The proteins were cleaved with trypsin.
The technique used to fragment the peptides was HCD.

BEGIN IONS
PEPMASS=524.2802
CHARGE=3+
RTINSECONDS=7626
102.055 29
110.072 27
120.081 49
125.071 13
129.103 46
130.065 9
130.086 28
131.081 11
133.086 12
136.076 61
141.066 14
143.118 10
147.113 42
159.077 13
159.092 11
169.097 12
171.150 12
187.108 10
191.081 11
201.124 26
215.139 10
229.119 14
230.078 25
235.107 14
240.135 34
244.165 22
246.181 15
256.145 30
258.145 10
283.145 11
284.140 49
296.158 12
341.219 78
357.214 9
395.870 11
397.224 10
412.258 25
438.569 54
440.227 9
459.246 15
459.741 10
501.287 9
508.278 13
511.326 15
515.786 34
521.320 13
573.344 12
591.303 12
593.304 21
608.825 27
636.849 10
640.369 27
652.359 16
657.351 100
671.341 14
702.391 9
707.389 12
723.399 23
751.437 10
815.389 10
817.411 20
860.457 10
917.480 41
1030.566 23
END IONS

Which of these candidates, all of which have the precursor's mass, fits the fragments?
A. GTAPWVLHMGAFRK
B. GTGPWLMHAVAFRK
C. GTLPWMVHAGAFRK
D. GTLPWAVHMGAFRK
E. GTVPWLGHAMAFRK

E (GTVPWLGHAMAFRK).

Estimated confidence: 99%
Ions assigned: 110.072 -> imm. H; 120.081 -> imm. F; 129.103 -> y1-H2O; 130.086 -> y1-NH3; 131.081 -> a2; 141.066 -> b2-H2O; 147.113 -> y1; 159.077 -> b2; 159.092 -> imm. W; 240.135 -> b3-H2O; 258.145 -> b3; 397.224 -> internal PWL; 438.569 -> y11+++; 459.246 -> y8++; 515.786 -> y9++; 521.320 -> y4; 591.303 -> internal PWLGH; 608.825 -> y10++; 652.359 -> y5; 657.351 -> y11++; 723.399 -> y6; 860.457 -> y7; 917.480 -> y8; 1030.566 -> y9